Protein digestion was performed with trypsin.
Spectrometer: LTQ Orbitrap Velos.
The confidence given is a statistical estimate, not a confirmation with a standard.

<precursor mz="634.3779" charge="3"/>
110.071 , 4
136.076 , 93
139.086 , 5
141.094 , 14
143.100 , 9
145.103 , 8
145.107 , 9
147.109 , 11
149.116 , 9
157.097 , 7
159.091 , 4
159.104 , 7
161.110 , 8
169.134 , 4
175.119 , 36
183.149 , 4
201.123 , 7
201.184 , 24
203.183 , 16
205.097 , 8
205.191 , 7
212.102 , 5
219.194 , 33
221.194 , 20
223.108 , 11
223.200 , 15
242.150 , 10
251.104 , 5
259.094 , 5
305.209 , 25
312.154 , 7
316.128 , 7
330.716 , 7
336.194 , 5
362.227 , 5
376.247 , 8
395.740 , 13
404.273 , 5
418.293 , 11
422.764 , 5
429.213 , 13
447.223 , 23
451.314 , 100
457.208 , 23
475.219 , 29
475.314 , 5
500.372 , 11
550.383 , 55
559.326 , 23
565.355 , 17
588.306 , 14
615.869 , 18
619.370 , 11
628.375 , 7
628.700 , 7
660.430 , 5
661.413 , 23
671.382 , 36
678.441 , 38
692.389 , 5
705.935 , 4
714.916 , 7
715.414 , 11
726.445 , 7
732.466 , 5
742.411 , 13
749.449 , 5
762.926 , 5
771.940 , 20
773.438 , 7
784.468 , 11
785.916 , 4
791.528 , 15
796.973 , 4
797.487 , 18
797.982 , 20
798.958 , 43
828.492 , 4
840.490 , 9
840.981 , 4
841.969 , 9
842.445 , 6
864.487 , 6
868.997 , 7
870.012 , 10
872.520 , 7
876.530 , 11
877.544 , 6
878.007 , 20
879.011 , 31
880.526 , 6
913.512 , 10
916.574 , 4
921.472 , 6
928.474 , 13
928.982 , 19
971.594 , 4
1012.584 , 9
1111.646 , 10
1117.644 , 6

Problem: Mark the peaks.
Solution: 175.12 -> y1, 305.21 -> tag ion, 336.19 -> y6(2+), 395.74 -> b4(2+), 418.29 -> b1, 559.33 -> b7(2+), 615.87 -> b8(2+), 628.38 -> prec-H2O(3+), 628.70 -> prec-NH3(3+), 671.38 -> y6, 714.92 -> b10(2+), 715.41 -> b10(2+) M+1, 742.41 -> y13(2+), 762.93 -> b11-H2O(2+), 771.94 -> b11(2+), 773.44 -> b4-NH3, 784.47 -> y7, 828.49 -> b12(2+), 872.52 -> b5-NH3, 913.51 -> y8, 971.59 -> b6-NH3, 1012.58 -> y9, 1111.65 -> y10, 1117.64 -> b7

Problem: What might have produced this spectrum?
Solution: {"(itraq8)-LTDRVVELPTNLAR": "99%"}

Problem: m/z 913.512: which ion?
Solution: Assignment for m/z 913.512: y8, i.e. the last 8 residues (ELPTNLAR), charge 1+.

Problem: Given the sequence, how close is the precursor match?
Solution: With a calculated m/z of 634.3756, the error comes to +3.7 ppm.

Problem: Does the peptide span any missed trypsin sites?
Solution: Number missed: 1, directly after R4.